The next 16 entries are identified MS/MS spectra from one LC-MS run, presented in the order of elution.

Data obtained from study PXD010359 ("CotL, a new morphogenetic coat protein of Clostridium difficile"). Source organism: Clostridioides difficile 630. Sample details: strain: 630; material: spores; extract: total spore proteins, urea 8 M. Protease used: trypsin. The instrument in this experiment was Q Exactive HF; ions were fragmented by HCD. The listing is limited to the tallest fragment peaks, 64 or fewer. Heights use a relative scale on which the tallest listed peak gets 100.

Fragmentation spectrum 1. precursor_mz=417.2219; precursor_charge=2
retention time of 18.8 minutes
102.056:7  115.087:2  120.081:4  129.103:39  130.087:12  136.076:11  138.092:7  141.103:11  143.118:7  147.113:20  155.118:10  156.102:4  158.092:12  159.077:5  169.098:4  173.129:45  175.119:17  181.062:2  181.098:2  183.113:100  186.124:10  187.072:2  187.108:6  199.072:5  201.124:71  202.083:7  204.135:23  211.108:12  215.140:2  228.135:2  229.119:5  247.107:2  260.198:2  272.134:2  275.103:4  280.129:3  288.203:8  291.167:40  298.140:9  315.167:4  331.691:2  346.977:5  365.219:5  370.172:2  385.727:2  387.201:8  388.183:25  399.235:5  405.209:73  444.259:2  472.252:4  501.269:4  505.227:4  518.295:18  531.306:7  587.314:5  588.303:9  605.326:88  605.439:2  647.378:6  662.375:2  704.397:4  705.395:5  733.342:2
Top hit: EVSLNSGK
Confidence: 0.99
Calculated mass: 832.4290 Da | Source protein: D-alanine--D-alanine ligase (ddl, Q18BS9)
Fragment matches: {"147.113": "y1", "204.135": "y2", "291.167": "y3", "405.209": "y4", "518.295": "y5", "605.326": "y6", "704.397": "y7", "229.119": "b2", "129.103": "y1-H2O", "130.087": "y1-NH3", "186.124": "y2-H2O", "187.108": "y2-NH3", "387.201": "y4-H2O", "388.183": "y4-NH3", "501.269": "y5-NH3", "587.314": "y6-H2O", "588.303": "y6-NH3", "211.108": "b2-H2O", "298.140": "b3-H2O", "102.056": "a1", "201.124": "a2", "202.083": "internal NS", "228.135": "internal LN", "315.167": "internal SLN"}

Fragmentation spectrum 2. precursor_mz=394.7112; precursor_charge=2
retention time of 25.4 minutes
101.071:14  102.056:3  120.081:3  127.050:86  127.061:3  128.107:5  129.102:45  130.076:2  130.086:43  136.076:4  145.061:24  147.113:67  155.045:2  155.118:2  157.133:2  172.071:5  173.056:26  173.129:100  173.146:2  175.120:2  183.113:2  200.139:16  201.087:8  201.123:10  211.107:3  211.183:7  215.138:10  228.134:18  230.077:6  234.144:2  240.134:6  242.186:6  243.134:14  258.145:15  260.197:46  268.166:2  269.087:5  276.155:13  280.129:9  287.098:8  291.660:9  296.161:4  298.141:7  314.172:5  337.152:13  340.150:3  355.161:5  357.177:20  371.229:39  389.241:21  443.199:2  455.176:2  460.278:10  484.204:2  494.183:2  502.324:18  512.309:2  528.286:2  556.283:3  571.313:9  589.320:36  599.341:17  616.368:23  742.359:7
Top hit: GDNIEIK
Confidence: 0.99
Calculated mass: 787.4076 Da | Source protein: Phosphatase (CD630_25610, Q182P9)
Fragment matches: {"147.113": "y1", "260.197": "y2", "389.241": "y3", "502.324": "y4", "616.368": "y5", "173.056": "b2", "287.098": "b3", "129.102": "y1-H2O", "130.086": "y1-NH3", "242.186": "y2-H2O", "371.229": "y3-H2O", "599.341": "y5-NH3", "155.045": "b2-H2O", "269.087": "b3-H2O", "145.061": "a2", "357.177": "internal NIE", "102.056": "immonium E"}

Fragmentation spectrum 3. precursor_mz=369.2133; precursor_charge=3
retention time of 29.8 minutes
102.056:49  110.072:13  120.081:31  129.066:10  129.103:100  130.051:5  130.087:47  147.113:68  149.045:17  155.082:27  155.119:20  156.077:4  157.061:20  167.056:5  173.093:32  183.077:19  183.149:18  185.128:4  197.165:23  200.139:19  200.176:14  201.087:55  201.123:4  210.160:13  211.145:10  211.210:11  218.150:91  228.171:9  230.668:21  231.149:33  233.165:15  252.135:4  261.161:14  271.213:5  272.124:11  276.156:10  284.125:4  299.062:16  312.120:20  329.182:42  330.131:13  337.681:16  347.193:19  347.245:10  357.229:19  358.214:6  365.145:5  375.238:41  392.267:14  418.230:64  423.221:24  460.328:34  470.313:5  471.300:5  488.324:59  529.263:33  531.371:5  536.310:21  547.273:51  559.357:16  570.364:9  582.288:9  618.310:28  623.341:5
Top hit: KVFIAEAEAK
Confidence: 0.99
Calculated mass: 1104.6179 Da | Source protein: DNA-directed RNA polymerase subunit beta' (rpoC, Q18CF3)
Fragment matches: {"147.113": "y1", "218.150": "y2", "347.193": "y3", "418.230": "y4", "547.273": "y5", "618.310": "y6", "228.171": "b2", "375.238": "b3", "488.324": "b4", "559.357": "b5", "129.103": "y1-H2O", "130.087": "y1-NH3", "200.139": "y2-H2O", "201.123": "y2-NH3", "329.182": "y3-H2O", "529.263": "y5-H2O", "210.160": "b2-H2O", "211.145": "b2-NH3", "357.229": "b3-H2O", "358.214": "b3-NH3", "470.313": "b4-H2O", "471.300": "b4-NH3", "200.176": "a2", "347.245": "a3", "460.328": "a4", "173.093": "internal AE-CO", "183.077": "internal AE-H2O", "185.128": "internal IA", "201.087": "internal AE", "233.165": "internal FI-CO", "261.161": "internal FI", "272.124": "internal AEA", "312.120": "internal EAE-H2O", "330.131": "internal EAE", "102.056": "immonium E", "120.081": "immonium F"}

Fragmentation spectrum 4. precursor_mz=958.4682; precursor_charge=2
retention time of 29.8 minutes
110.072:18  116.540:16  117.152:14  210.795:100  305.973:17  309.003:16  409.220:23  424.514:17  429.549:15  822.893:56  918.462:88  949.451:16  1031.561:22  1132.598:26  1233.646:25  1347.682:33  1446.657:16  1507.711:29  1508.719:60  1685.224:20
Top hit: VTAHC[Carbamidomethyl]NTTIGEQGTLSAR
Confidence: 0.90
Calculated mass: 1914.9218 Da | Source protein: Ethanolamine ammonia-lyase large subunit (eutB, Q187M3)
Fragment matches: {"918.462": "y9", "1031.561": "y10", "1132.598": "y11", "1233.646": "y12", "1347.682": "y13", "1507.711": "y14", "822.893": "y15^2+", "409.220": "b4", "110.072": "immonium H"}

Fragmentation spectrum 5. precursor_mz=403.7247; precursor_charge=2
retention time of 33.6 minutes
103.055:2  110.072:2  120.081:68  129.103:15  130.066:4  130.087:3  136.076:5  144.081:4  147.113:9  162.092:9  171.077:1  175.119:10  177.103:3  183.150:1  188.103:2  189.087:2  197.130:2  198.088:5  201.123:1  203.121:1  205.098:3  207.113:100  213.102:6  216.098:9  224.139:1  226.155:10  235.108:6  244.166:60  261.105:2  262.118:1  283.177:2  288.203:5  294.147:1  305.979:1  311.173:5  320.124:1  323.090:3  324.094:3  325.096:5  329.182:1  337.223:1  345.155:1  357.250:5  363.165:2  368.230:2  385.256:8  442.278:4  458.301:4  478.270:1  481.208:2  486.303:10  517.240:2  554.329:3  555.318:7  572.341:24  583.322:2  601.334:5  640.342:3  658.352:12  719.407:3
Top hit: SFNTLPK
Confidence: 0.99
Calculated mass: 805.4334 Da | Source protein: 3-dehydroquinate synthase (aroB, Q187E4)
Fragment matches: {"147.113": "y1", "244.166": "y2", "357.250": "y3", "458.301": "y4", "572.341": "y5", "719.407": "y6", "235.108": "b2", "129.103": "y1-H2O", "130.087": "y1-NH3", "226.155": "y2-H2O", "554.329": "y5-H2O", "555.318": "y5-NH3", "207.113": "a2", "188.103": "internal NT-CO", "198.088": "internal NT-H2O", "216.098": "internal NT", "262.118": "internal FN", "311.173": "internal NTL-H2O", "329.182": "internal NTL", "345.155": "internal FNT-H2O", "363.165": "internal FNT", "120.081": "immonium F"}

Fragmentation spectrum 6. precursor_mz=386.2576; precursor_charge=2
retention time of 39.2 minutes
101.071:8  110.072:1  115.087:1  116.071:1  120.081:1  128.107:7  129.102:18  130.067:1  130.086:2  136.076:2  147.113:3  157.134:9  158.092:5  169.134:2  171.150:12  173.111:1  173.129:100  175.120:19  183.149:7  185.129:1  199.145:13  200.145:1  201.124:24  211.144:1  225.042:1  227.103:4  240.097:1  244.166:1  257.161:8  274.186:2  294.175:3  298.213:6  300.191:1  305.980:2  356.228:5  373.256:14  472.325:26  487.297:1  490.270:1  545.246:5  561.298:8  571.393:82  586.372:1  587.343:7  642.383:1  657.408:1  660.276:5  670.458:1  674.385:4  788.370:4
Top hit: TVVVVVR
Confidence: 0.99
Calculated mass: 770.5014 Da | Source protein: Proline--tRNA ligase 1 (proS1, Q18CD2)
Fragment matches: {"175.120": "y1", "274.186": "y2", "373.256": "y3", "472.325": "y4", "571.393": "y5", "670.458": "y6", "201.124": "b2", "300.191": "b3", "158.092": "y1-NH3", "257.161": "y2-NH3", "356.228": "y3-NH3", "173.129": "a2", "171.150": "internal VV-CO", "199.145": "internal VV", "298.213": "internal VVV"}

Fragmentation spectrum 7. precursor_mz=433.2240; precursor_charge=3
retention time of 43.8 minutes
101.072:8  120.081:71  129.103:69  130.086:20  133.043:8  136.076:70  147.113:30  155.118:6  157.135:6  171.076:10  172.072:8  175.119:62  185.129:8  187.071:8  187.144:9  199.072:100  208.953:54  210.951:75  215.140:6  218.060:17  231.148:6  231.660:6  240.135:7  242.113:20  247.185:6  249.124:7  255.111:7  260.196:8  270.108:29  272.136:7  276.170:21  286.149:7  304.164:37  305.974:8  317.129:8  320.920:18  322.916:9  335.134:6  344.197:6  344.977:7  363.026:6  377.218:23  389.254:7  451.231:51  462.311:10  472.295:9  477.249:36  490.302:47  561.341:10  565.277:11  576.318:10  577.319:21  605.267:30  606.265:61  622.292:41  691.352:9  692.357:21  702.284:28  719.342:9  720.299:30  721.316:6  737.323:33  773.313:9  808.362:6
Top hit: KFTIADGNFER
Confidence: 0.99
Calculated mass: 1296.6463 Da | Source protein: PhoH-like protein (CD630_24411, Q182C7)
Fragment matches: {"175.119": "y1", "304.164": "y2", "451.231": "y3", "565.277": "y4", "622.292": "y5", "737.323": "y6", "808.362": "y7", "276.170": "b2", "377.218": "b3", "490.302": "b4", "561.341": "b5", "286.149": "y2-H2O", "605.267": "y5-NH3", "720.299": "y6-NH3", "472.295": "b4-H2O", "462.311": "a4", "120.081": "immonium F"}

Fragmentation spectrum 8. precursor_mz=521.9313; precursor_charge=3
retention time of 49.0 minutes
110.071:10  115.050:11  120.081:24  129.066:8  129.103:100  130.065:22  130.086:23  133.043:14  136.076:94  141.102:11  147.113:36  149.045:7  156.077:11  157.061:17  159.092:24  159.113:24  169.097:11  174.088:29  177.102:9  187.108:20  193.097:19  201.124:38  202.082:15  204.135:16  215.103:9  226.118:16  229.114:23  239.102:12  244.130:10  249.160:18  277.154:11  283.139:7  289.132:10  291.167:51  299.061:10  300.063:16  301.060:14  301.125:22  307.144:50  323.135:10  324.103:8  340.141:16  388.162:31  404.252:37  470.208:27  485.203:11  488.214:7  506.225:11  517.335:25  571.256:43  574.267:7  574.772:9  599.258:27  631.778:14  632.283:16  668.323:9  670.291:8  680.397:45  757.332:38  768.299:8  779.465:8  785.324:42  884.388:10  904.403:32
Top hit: HYSPNADVYIISGK
Confidence: 0.99
Calculated mass: 1562.7729 Da | Source protein: Threonylcarbamoyl-AMP synthase (CD630_34820, Q180X9)
Fragment matches: {"147.113": "y1", "204.135": "y2", "291.167": "y3", "404.252": "y4", "517.335": "y5", "680.397": "y6", "779.465": "y7", "301.125": "b2", "388.162": "b3", "599.258": "b5", "670.291": "b6", "785.324": "b7", "884.388": "b8", "129.103": "y1-H2O", "130.086": "y1-NH3", "187.108": "y2-NH3", "768.299": "b7-NH3", "283.139": "internal PNA", "110.071": "immonium H", "136.076": "immonium Y"}
Probable second peptide in the scan: NSVDDKFWTYC[Carbamidomethyl]K, charge 3, m/z 521.57; its peaks: b2 202.082, y2 307.144, y3 470.208, y4 571.256, y5 757.332, y6 904.403

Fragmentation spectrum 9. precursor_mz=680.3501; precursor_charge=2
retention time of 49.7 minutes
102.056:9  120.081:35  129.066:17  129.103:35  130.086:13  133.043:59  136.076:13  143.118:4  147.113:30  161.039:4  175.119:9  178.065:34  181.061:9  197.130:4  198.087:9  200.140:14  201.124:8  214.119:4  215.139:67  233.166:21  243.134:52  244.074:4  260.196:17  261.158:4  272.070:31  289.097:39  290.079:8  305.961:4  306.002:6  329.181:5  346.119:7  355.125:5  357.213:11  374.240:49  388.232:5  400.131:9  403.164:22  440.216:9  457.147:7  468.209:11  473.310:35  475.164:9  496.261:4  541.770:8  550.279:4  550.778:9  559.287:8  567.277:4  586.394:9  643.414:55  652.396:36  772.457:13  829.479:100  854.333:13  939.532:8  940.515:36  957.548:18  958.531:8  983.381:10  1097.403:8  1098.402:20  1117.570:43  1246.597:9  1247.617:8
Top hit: IEC[Carbamidomethyl]QGEGLVNLK
Confidence: 0.99
Calculated mass: 1358.6864 Da | Source protein: Phage protein (CD630_09760, Q183Y1)
Fragment matches: {"147.113": "y1", "260.196": "y2", "374.240": "y3", "473.310": "y4", "586.394": "y5", "643.414": "y6", "772.457": "y7", "829.479": "y8", "1117.570": "y10", "559.287": "y10^2+", "243.134": "b2", "403.164": "b3", "129.103": "y1-H2O", "130.086": "y1-NH3", "357.213": "y3-NH3", "939.532": "y9-H2O", "940.515": "y9-NH3", "550.279": "y10-H2O^2+", "550.778": "y10-NH3^2+", "215.139": "a2", "214.119": "internal VN", "272.070": "internal EC[Carbamidomethyl]-H2O", "289.097": "internal C[Carbamidomethyl]Q", "290.079": "internal EC[Carbamidomethyl]", "346.119": "internal C[Carbamidomethyl]QG", "475.164": "internal EC[Carbamidomethyl]QG", "102.056": "immonium E", "133.043": "immonium C(cam)"}

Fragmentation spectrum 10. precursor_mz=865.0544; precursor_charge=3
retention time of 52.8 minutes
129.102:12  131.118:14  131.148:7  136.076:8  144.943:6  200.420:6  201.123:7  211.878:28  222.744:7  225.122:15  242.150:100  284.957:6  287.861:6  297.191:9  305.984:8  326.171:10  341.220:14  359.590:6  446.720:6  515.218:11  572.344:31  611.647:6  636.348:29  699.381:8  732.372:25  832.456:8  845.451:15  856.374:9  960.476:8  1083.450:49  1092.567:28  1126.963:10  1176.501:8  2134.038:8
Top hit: IQVSPLDC[Carbamidomethyl]TGC[Carbamidomethyl]GNC[Carbamidomethyl]ADIC[Carbamidomethyl]PAKEK
Confidence: 0.90
Calculated mass: 2592.1441 Da | Source protein: Pyruvate:ferredoxin oxidoreductase (pfo, Q183B6)
Fragment matches: {"572.344": "y5", "732.372": "y6", "845.451": "y7", "960.476": "y8", "1083.450": "y19^2+", "1126.963": "y20^2+", "1176.501": "y21^2+", "242.150": "b2", "341.220": "b3", "129.102": "y1-H2O", "225.122": "b2-NH3", "297.191": "internal PAK", "326.171": "internal PLD"}

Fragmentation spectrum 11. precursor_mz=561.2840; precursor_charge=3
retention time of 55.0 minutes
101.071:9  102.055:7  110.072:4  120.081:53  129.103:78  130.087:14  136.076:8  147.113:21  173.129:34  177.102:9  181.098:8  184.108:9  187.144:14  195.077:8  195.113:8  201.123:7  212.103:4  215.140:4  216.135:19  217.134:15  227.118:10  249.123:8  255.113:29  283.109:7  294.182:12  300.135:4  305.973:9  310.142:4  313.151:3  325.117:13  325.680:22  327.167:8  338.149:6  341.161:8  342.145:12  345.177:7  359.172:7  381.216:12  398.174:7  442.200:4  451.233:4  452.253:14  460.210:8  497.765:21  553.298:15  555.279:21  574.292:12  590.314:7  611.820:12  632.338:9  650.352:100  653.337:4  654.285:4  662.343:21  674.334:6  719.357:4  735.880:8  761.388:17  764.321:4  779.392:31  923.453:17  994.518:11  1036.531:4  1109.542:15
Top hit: NPFTLDSKEPTASFK
Confidence: 0.99
Calculated mass: 1680.8359 Da | Source protein: Pyruvate:ferredoxin oxidoreductase (pfo, Q183B6)
Fragment matches: {"147.113": "y1", "294.182": "y2", "381.216": "y3", "452.253": "y4", "553.298": "y5", "650.352": "y6", "325.680": "y6^2+", "779.392": "y7", "994.518": "y9", "497.765": "y9^2+", "1109.542": "y10", "555.279": "y10^2+", "611.820": "y11^2+", "662.343": "y12^2+", "735.880": "y13^2+", "212.103": "b2", "359.172": "b3", "129.103": "y1-H2O", "130.087": "y1-NH3", "632.338": "y6-H2O", "761.388": "y7-H2O", "653.337": "y12-H2O^2+", "195.077": "b2-NH3", "341.161": "b3-H2O", "342.145": "b3-NH3", "184.108": "a2", "187.144": "internal TL-CO", "215.140": "internal TL", "216.135": "internal SK", "249.123": "internal FT", "327.167": "internal SKE-H2O", "345.177": "internal SKE", "574.292": "internal PFTLD", "102.055": "immonium E", "120.081": "immonium F"}

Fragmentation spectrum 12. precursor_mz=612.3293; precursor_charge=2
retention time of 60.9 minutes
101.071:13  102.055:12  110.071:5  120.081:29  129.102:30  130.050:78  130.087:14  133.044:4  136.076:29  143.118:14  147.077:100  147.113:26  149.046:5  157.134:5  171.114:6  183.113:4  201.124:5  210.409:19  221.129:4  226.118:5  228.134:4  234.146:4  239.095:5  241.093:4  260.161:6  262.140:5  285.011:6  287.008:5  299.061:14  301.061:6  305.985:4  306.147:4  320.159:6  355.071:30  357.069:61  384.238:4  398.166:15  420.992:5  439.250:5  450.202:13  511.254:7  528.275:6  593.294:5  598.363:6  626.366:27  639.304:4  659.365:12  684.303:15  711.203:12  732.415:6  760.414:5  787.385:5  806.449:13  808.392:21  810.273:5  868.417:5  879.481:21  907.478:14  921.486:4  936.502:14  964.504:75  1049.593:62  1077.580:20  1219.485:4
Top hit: LNRFQTFGIQ
Confidence: 0.99
Calculated mass: 1222.6459 Da | Source protein: DUF1177 domain-containing protein (CD630_07800, Q189X3)
Fragment matches: {"147.077": "y1", "260.161": "y2", "228.134": "b2", "384.238": "b3", "659.365": "b5", "760.414": "b6", "907.478": "b7", "964.504": "b8", "1077.580": "b9", "130.050": "y1-NH3", "732.415": "a6", "879.481": "a7", "936.502": "a8", "1049.593": "a9", "306.147": "internal TFG", "101.071": "immonium Q", "120.081": "immonium F"}

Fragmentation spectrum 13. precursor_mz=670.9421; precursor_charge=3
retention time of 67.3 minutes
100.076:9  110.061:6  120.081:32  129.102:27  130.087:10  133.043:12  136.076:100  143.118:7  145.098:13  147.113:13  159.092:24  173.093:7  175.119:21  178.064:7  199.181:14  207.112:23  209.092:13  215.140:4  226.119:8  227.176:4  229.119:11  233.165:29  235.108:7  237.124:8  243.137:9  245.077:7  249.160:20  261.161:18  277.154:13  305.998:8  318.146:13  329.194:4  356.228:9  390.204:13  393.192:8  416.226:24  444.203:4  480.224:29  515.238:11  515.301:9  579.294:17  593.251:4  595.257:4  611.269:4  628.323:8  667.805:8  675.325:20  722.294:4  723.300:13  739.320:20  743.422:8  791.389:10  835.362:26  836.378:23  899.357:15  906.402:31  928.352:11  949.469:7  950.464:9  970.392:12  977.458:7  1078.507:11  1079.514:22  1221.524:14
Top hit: AYWGDDYGIAC[Carbamidomethyl]C[Carbamidomethyl]VSAM[Oxidation]R
Confidence: 0.99
Calculated mass: 2009.8070 Da | Source protein: Formate acetyltransferase (plfB, Q189V5)
Fragment matches: {"175.119": "y1", "393.192": "y3", "480.224": "y4", "579.294": "y5", "739.320": "y6", "899.357": "y7", "970.392": "y8", "235.108": "b2", "928.352": "b8", "329.194": "y3-CH4SO", "416.226": "y4-CH4SO", "675.325": "y6-CH4SO", "722.294": "y6-NH3", "207.112": "a2", "133.043": "immonium C(cam)", "136.076": "immonium Y", "159.092": "immonium W"}

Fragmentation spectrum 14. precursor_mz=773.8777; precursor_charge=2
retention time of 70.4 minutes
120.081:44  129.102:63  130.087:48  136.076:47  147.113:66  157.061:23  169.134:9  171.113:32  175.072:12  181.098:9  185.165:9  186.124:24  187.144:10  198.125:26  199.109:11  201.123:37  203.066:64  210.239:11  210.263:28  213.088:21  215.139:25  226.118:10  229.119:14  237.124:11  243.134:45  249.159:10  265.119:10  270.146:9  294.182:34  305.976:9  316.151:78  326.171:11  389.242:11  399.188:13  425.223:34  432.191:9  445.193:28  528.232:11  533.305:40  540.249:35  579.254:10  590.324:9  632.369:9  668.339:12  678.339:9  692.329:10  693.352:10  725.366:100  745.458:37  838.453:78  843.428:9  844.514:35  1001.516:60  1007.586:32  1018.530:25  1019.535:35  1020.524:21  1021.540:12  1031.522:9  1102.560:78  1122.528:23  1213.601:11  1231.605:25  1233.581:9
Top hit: SDLETYLGKDMFK
Confidence: 0.99
Calculated mass: 1545.7385 Da | Source protein: Lon protease (lon, Q180E4)
Fragment matches: {"147.113": "y1", "294.182": "y2", "425.223": "y3", "540.249": "y4", "668.339": "y5", "725.366": "y6", "838.453": "y7", "1001.516": "y8", "1102.560": "y9", "1231.605": "y10", "203.066": "b2", "316.151": "b3", "445.193": "b4", "1122.528": "b10", "129.102": "y1-H2O", "130.087": "y1-NH3", "1213.601": "y10-H2O", "528.232": "b5-H2O", "175.072": "a2", "171.113": "internal LG", "186.124": "internal GK", "201.123": "internal DL-CO", "215.139": "internal LE-CO", "229.119": "internal DL", "237.124": "internal TY-CO", "243.134": "internal LE", "265.119": "internal TY", "432.191": "internal GKDM", "120.081": "immonium F", "136.076": "immonium Y"}

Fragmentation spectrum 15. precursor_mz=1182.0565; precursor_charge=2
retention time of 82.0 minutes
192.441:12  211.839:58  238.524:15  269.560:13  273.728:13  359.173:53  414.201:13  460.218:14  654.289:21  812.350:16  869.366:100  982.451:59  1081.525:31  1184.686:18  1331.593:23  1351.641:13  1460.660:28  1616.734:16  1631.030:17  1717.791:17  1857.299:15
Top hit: SVPFNTTGVESYVIGGTSSMSDK
Confidence: 0.90
Calculated mass: 2362.0999 Da | Source protein: Cell surface protein cwp29 (cwp29, Q182K4)
Fragment matches: {"654.289": "y6", "812.350": "y8", "869.366": "y9", "982.451": "y10", "1081.525": "y11", "1331.593": "y13", "1460.660": "y14", "1616.734": "y16", "1717.791": "y17", "359.173": "internal PFN", "460.218": "internal PFNT"}

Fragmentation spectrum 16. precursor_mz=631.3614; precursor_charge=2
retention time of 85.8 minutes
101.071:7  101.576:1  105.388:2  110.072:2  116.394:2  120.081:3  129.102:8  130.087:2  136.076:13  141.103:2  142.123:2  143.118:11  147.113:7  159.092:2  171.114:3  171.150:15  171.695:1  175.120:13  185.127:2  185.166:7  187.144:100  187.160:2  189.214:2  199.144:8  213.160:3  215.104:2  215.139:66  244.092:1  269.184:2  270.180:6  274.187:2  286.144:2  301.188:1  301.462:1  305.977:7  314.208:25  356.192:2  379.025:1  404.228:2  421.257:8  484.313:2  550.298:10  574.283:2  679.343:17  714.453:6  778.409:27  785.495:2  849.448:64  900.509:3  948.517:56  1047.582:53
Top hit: TIVVAVEEFVR
Confidence: 0.99
Calculated mass: 1260.7078 Da | Source protein: Small ribosomal subunit protein uS17 (rpsQ, Q18CG8)
Fragment matches: {"175.120": "y1", "274.187": "y2", "421.257": "y3", "550.298": "y4", "679.343": "y5", "778.409": "y6", "849.448": "y7", "948.517": "y8", "1047.582": "y9", "215.139": "b2", "314.208": "b3", "484.313": "b5", "404.228": "y3-NH3", "187.144": "a2", "143.118": "internal VA-CO", "171.114": "internal VA", "171.150": "internal VV-CO", "185.166": "internal IV-CO", "199.144": "internal VV", "213.160": "internal IV", "270.180": "internal VVA", "120.081": "immonium F"}